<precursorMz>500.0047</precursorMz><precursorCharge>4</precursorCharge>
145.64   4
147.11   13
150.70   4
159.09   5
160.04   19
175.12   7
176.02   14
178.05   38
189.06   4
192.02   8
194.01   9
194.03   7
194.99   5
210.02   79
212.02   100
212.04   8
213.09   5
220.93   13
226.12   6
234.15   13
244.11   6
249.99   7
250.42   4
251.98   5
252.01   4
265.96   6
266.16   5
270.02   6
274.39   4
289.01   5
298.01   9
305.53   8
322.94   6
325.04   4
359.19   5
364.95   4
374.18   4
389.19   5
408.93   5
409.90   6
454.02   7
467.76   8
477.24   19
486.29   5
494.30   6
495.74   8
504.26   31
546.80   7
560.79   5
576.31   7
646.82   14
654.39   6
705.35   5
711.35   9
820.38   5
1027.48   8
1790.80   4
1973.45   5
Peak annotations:
  147.11 y1
  234.15 y2
  477.24 y4
  576.31 y5
  705.35 y6
  820.38 y7
  495.74 y9^2
  266.16 b2
  504.26 b8^2
  560.79 b9^2
  646.82 b11^2
  711.35 b12^2
  159.09 imm. W
Sequence: HKVERENNIGDEVGWSK (90%)
Modified residues: none; Monoisotopic mass: 1995.9763 Da; Precursor error: +6.7 ppm; Backbone bonds with an ion: 9 of 16; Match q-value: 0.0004; Observed mass: 1995.990 Da

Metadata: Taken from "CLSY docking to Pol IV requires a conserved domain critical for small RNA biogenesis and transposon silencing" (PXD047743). Organism of origin: Arabidopsis thaliana. Recorded for this sample: material: flowers, immunoprecipitated. Peptides were generated by digestion with trypsin. Instrument used: Q Exactive.